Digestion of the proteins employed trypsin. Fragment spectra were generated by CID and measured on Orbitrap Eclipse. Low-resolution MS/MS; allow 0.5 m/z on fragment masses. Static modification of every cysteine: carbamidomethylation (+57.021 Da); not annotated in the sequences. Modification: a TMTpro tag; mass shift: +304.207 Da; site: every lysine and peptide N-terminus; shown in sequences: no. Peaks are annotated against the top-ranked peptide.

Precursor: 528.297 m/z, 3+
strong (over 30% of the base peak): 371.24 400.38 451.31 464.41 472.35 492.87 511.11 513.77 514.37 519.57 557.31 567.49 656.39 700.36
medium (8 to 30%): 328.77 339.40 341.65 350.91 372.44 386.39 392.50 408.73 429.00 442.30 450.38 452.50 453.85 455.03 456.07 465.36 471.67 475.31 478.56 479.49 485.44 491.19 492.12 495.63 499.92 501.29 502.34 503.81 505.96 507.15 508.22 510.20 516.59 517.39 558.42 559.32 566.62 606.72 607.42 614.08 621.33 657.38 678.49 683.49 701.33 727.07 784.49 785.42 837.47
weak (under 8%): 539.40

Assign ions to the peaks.
y5^2 328.77
y3 371.24
y7^2 442.30
b5^2 464.41
b6^2 513.77
y4-H2O 539.40
y4 557.31
y4 M+1 558.42
y5 656.39
y5 M+1 657.38
b3 700.36
b3 M+1 701.33
y6 784.49
y6 M+1 785.42

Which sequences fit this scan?
1) FTM(+15.99)VQVWPVR, 0.99